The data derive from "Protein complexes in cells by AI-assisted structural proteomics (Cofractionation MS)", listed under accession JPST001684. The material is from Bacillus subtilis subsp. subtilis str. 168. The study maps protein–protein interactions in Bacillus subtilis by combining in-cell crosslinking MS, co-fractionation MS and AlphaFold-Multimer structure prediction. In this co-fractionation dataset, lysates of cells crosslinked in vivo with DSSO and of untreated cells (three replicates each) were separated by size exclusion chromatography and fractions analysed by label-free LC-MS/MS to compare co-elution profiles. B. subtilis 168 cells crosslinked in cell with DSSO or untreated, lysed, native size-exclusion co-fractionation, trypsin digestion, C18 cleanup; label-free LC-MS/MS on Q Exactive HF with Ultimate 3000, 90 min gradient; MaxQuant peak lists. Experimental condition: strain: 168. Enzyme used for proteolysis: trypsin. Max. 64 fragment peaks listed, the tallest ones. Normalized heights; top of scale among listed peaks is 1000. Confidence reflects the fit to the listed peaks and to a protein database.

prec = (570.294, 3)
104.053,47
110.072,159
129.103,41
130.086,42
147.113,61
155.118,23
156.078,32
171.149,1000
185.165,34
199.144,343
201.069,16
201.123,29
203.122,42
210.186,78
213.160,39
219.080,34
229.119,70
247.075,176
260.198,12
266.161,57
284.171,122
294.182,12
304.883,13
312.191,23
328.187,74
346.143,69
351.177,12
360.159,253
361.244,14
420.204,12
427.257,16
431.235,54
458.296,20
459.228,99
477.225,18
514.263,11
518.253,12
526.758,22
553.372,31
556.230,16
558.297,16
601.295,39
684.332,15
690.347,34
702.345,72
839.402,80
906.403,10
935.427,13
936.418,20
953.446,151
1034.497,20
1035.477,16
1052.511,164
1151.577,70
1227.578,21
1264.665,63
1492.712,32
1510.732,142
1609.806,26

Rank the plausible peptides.
VVMDLVVNHTSTEHK (prob. 99%)

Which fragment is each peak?
y1 (147.113) | y2 (284.171) | y4 (514.263) | y5 (601.295) | y6 (702.345) | y7 (839.402) | y7^2 (420.204) | y8 (953.446) | y8^2 (477.225) | y9 (1052.511) | y9^2 (526.758) | y10 (1151.577) | y11 (1264.665) | y12^2 (690.347) | y13 (1510.732) | y14 (1609.806) | b2 (199.144) | b5 (558.297) | y1-18 (129.103) | y1-17 (130.086) | y2-18 (266.161) | y6-18 (684.332) | y8-18 (935.427) | y8-17 (936.418) | y9-18 (1034.497) | y9-17 (1035.477) | y13-18 (1492.712) | a2 (171.149) | LV-28 internal (185.165) | DL-28 internal (201.123) | LV internal (213.160) | MD-28 internal (219.080) | DL internal (229.119) | MD internal (247.075) | DLV internal (328.187) | VMD internal (346.143) | VNH internal (351.177) | MDL internal (360.159) | DLVV internal (427.257) | VMDL internal (459.228) | Imm-M (104.053) | Imm-H (110.072)